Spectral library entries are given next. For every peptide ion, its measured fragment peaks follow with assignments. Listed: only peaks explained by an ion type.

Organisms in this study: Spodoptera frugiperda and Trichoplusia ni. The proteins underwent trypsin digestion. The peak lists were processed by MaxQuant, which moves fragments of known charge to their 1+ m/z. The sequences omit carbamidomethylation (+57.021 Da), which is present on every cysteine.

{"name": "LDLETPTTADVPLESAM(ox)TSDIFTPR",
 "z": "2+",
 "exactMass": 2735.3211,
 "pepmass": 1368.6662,
 "ms2": [[175.119,8,"y_1"],[201.123,10,"a_2"],[229.118,16,"b_2"],[272.172,29,"y_2"],[282.144,14,"int(TPT-H2O)"],[288.119,5,"int(TAD)"],[300.155,8,"int(TPT)"],[326.170,11,"int(LET-H2O)"],[330.166,9,"int(LES)"],[342.201,10,"b_3"],[344.182,11,"int(LET)"],[358.160,7,"int(DLE)"],[371.192,6,"int(PTTA)"],[373.220,15,"y_3"],[459.208,10,"int(DLET)"],[471.244,8,"b_4"],[486.220,48,"int(PTTAD)"],[520.289,12,"y_4"],[554.281,6,"b_5-H2O"],[572.293,8,"b_5"],[585.288,12,"int(PTTADV)"],[633.372,30,"y_5"],[748.399,5,"y_6"],[835.430,10,"y_7"],[924.464,4,"b_9-H2O"],[936.479,8,"y_8"],[1019.515,4,"y_9-CH4SO"],[1083.515,4,"y_9"],[1090.553,5,"y_10-CH4SO"],[1154.550,4,"y_10"],[1177.584,15,"y_11-CH4SO"],[1241.583,14,"y_11"],[1306.623,4,"y_12-CH4SO"],[1370.628,8,"y_12"],[1516.764,100,"y_14-CH4SO"],[1580.758,73,"y_14"],[1615.834,12,"y_15-CH4SO"]]}
Conf.: 0.99

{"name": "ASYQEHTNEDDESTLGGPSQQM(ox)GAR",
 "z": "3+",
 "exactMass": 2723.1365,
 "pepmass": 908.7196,
 "ms2": [[127.087,6,"int(GP-CO)"],[131.081,4,"a_2"],[136.076,30,"immonium Y"],[155.081,5,"int(GP)"],[157.097,4,"int(PS-CO)"],[159.076,6,"b_2"],[175.119,15,"y_1"],[185.092,4,"int(PS)"],[217.082,5,"int(ES)"],[231.061,5,"int(DD)"],[245.077,11,"int(ED)"],[292.129,7,"int(YQ)"],[303.177,17,"y_3"],[304.132,6,"b_3-H2O"],[360.103,6,"int(EDD)"],[386.214,6,"y_4-CH4SO"],[450.211,13,"y_4"],[514.272,10,"y_5-CH4SO"],[578.270,17,"y_5"],[642.332,6,"y_6-CH4SO"],[688.304,8,"a_6"],[706.333,11,"y_6"],[716.298,9,"b_6"],[793.361,15,"y_7"],[817.346,9,"b_7"],[826.416,44,"y_8-CH4SO"],[873.392,8,"y_8-NH3"],[883.438,35,"y_9-CH4SO"],[890.414,84,"y_8"],[931.392,7,"b_8"],[940.458,100,"y_10-CH4SO"],[947.435,46,"y_9"],[987.438,6,"y_10-NH3"],[1004.456,86,"y_10"],[1053.544,15,"y_11-CH4SO"],[1060.432,15,"b_9"],[1117.545,16,"y_11"],[1154.592,5,"y_12-CH4SO"],[1175.459,16,"b_10"],[1272.470,9,"b_11-H2O"],[1290.486,33,"b_11"],[1401.512,5,"b_12-H2O"],[1419.525,22,"b_12"],[1488.552,11,"b_13-H2O"],[1589.594,9,"b_14-H2O"]]}
Conf.: 0.99

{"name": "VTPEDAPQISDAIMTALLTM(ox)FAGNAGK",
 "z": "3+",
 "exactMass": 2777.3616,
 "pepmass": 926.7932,
 "ms2": [[120.080,78,"immonium F"],[129.102,54,"y_1-H2O"],[130.086,22,"y_1-NH3"],[147.112,50,"y_1"],[173.128,36,"a_2"],[183.112,12,"b_2-H2O"],[201.123,44,"b_2"],[204.134,65,"y_2"],[275.169,50,"y_3"],[339.202,19,"int(PQI)"],[342.128,76,"int(PED)"],[389.212,21,"y_4"],[413.164,62,"int(PEDA)"],[446.234,83,"y_5"],[517.271,51,"y_6"],[595.272,12,"b_6-H2O"],[613.286,31,"b_6"],[638.274,43,"int(PEDAPQ)"],[664.341,55,"y_7"],[811.370,36,"y_8"],[838.402,13,"b_8"],[848.423,80,"y_9-CH4SO"],[912.421,100,"y_9"],[961.508,61,"y_10-CH4SO"],[1025.491,58,"y_10"],[1224.586,11,"b_12"],[1310.661,15,"y_13"]]}
Conf.: 0.99

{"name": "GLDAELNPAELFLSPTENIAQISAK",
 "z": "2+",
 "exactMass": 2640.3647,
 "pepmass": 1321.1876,
 "ms2": [[120.081,15,"immonium F"],[129.102,19,"y_1-H2O"],[147.112,15,"y_1"],[171.112,15,"b_2"],[201.123,12,"y_2-NH3"],[286.141,36,"b_3"],[298.140,45,"int(PAE)"],[305.181,36,"y_3"],[316.113,24,"int(DAE)"],[357.175,30,"b_4"],[411.226,23,"int(PAEL)"],[412.182,15,"int(NPAE)"],[418.266,18,"y_4"],[429.197,11,"int(LDAE)"],[442.194,12,"int(PTEN)"],[468.207,12,"b_5-H2O"],[486.219,36,"b_5"],[546.325,18,"y_5"],[558.292,16,"int(PAELF)"],[599.300,13,"b_6"],[617.362,41,"y_6"],[696.326,22,"b_7-NH3"],[713.345,19,"b_7"],[844.495,14,"y_8"],[1171.627,100,"y_11"],[1258.661,86,"y_12"],[1371.744,36,"y_13"],[1518.832,13,"y_14"],[1631.894,12,"y_15"]]}
Conf.: 0.99